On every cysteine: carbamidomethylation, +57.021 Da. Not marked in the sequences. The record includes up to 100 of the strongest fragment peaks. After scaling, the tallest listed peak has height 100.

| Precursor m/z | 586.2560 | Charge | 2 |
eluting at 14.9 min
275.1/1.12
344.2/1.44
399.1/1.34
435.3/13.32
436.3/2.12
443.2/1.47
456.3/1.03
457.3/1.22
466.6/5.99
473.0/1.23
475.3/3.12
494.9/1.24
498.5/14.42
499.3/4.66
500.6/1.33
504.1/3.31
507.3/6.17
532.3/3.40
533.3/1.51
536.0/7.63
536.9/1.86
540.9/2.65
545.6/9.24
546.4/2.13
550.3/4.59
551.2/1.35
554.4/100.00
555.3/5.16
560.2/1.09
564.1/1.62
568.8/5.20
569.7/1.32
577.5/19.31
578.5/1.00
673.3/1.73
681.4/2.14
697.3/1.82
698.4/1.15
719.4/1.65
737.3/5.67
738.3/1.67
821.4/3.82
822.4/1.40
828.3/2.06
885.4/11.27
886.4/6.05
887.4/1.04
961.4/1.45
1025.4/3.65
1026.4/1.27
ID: TGQGMM(ox)DCKK
Posterior probability: 75%
Runners-up: TGQGM(ox)MDCKK (20%)
Localization is not certain.
Fragment annotation for the first candidate:
ion	m/z
p-H2O(2+)	577.5
y8-H2O(2+)	498.5
y3	435.3
y7	885.4
y9(2+)	536.0
y8(2+)	507.3
y7 13C	886.4
b7	737.3
y4	550.3
b9	1025.4
y4-H2O	532.3
b5	475.3
y3 13C	436.3
y6	828.3
b7 13C	738.3
y4 13C	551.2
b9 13C	1026.4

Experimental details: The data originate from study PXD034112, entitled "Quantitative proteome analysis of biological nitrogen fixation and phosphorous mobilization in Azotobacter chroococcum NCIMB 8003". Experimental condition: organism: Azotobacter chroococcum; strain: NCIMB 8003; material: cells. Enzyme: trypsin. The fragmentation method was CID, and the measurements were made on Orbitrap Fusion. MS2 resolution: low (0.5 m/z tolerance).